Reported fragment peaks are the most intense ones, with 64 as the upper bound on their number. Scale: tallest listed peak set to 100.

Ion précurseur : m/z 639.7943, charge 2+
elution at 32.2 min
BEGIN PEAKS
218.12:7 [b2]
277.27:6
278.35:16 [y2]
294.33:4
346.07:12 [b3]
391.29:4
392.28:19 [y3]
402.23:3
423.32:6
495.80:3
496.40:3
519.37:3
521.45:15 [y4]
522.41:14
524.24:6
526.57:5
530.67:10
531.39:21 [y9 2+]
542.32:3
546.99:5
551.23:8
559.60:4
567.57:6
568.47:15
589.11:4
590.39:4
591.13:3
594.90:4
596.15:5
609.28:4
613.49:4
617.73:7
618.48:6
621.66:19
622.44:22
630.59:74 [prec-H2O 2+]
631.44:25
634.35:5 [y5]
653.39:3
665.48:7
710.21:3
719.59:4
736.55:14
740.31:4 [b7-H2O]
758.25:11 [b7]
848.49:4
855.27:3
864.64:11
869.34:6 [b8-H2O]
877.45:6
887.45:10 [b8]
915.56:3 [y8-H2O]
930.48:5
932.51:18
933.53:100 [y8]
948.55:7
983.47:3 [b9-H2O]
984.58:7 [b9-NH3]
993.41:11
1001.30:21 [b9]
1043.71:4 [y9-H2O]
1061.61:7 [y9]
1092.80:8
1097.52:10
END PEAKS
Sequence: GC[Carbamidomethyl]QPSDIENPR[Label:13C(6)]
How sure: 0.99
Precursor error: -2.0 ppm; Matched intensity: 51%; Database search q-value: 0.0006; Organism: Mus musculus; Observed mass: 1277.574 Da

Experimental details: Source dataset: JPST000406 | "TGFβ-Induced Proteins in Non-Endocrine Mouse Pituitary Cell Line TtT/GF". Sampled organism(s): Mus musculus. Sample conditions: strain: TtT/GF; material: cultured cells; silac mix: vehicle (light) and SB431542 TGFβ receptor I inhibitor (heavy); fraction: fraction 3. The peptides result from digestion with trypsin. Source instrument: LTQ Orbitrap. Fragments were measured at unit resolution, so match them within 0.5 m/z.